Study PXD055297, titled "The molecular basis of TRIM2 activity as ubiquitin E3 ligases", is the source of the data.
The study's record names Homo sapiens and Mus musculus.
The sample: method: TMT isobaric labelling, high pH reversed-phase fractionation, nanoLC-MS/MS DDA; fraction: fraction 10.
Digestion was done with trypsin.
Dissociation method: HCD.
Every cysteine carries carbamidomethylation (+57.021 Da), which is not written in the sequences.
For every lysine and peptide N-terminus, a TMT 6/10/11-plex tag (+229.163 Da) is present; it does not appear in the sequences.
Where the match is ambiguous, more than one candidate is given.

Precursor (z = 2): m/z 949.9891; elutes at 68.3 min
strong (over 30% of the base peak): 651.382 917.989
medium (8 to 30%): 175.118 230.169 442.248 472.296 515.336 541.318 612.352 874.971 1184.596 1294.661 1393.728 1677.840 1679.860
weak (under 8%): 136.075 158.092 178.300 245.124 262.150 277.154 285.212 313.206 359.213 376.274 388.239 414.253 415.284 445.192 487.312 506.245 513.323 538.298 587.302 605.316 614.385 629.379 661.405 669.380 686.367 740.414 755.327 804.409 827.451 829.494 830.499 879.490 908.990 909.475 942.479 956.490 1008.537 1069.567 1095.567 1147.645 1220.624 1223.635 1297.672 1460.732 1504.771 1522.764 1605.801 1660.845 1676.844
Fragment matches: 175.118 y1 +R, 262.150 y2 +S, 538.298 y4 +YL, 651.382 y5 +I, 879.490 y7 +LD, 1008.537 y8 +E, 1095.567 y9 +S, 1223.635 y10 +Q, 1294.661 y11 +A, 1393.728 y12 +V, 1522.764 y13 +E, 506.245 b2 +M(ox)E, 605.316 b3 +V, 804.409 b5 +AQ, 158.092 y1-NH3, 245.124 y2-NH3, 1504.771 y13-H2O, 442.248 b2-CH4SO, 541.318 b3-CH4SO, 587.302 b3-H2O, 612.352 b4-CH4SO, 740.414 b5-CH4SO, 956.490 b7-CH4SO, 1069.567 b8-CH4SO, 1184.596 b9-CH4SO, 1297.672 b10-CH4SO, 917.989 precursor-CH4SO^2+, 445.192 int SELD, 136.075 imm(Y), 230.169 cleaved tag
Likeliest peptide: M(ox)EVAQSELDIYLSR (confident)
From protein: Structural maintenance of chromosomes protein 4 (Smc4, Q8CG47)
Position in protein: 497-510
Measured neutral mass: 1897.964 Da